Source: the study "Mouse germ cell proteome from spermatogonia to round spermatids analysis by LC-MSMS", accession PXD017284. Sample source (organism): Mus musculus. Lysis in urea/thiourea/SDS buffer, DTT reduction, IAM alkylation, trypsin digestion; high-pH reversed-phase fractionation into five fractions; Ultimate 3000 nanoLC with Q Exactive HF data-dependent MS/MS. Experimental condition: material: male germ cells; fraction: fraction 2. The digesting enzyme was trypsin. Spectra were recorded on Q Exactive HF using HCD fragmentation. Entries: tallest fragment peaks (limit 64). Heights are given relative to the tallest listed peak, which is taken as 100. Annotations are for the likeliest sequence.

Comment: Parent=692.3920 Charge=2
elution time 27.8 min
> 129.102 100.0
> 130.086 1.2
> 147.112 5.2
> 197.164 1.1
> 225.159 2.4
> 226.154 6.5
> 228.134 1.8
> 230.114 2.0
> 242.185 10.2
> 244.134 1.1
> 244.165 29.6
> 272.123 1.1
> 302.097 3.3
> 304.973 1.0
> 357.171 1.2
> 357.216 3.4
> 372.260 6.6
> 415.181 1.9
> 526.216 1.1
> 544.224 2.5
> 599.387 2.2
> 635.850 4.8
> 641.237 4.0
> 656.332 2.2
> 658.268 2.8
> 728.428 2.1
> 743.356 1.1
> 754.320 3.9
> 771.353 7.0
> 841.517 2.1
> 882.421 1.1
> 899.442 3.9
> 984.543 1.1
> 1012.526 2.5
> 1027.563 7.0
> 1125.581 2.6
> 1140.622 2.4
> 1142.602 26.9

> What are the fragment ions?
147.112: y1
244.165: y2
372.260: y3
599.387: y5
728.428: y6
841.517: y7
1142.602: y10
635.850: y11++
242.185: b2
357.216: b3
899.442: b8
1012.526: b9
1140.622: b10
129.102: y1-H2O
130.086: y1-NH3
226.154: y2-H2O
1125.581: y10-NH3
225.159: b2-NH3
882.421: b8-NH3
228.134: int. NI
302.097: int. N(+0.98)GE
415.181: int. N(+0.98)GEL

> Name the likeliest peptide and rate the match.
LKN(+0.98)GELENIKPK, 0.99

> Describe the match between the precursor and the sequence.
We calculate m/z 692.3957, so the error is -5.4 ppm.